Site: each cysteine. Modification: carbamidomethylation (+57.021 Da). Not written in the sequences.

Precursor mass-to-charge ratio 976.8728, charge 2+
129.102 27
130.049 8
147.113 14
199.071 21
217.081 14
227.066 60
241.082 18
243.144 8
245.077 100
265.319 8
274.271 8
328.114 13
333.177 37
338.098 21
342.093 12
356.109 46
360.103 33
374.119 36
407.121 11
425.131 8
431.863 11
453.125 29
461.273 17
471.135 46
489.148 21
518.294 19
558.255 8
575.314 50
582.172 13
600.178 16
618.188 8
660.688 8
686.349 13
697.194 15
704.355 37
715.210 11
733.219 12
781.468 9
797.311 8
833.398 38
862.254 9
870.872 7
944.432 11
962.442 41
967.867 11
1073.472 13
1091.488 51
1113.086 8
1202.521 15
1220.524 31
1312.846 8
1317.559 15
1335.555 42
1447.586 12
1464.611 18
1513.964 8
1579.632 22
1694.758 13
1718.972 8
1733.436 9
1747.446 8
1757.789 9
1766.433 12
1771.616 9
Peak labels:
129.102: y1-H2O
147.113: y1
217.081: a2
227.066: b2-H2O
243.144: int(GGK)
245.077: b2
333.177: y3
342.093: int(DED-H2O)
356.109: b3-H2O
360.103: int(DED)
374.119: b3
461.273: y4
471.135: b4-H2O
489.148: b4
518.294: y5
575.314: y6
600.178: b5-H2O
618.188: b5
686.349: y7-H2O
704.355: y7
715.210: b6-H2O
733.219: b6
833.398: y8
862.254: b7
944.432: y9-H2O
962.442: y9
967.867: prec-H2O++
1073.472: y10-H2O
1091.488: y10
1202.521: y11-H2O
1220.524: y11
1317.559: y12-H2O
1335.555: y12
1447.586: y13-NH3
1464.611: y13
1579.632: y14
Top hit: EDEDEDEEEEEGGKGEK
How sure: 99%
Modifications: none; Elemental formula: C75H113N19O42; Mass error: +1.0 ppm; Matched intensity: 75%; Bond coverage: 14 of 16; Protein: Acidic leucine-rich nuclear phosphoprotein 32 family member B (ANP32B, Q92688); Observed mass: 1951.731 Da

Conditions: This sample is of Homo sapiens origin. The sample: clinical group: histologically normal; time: adult; material: CD4+ T cells; extract: basic reversed-phase peptide fractionation; method: basic reversed-phase fractionation, LTQ Orbitrap Elite; fraction: 16. Fragmentation mode: HCD.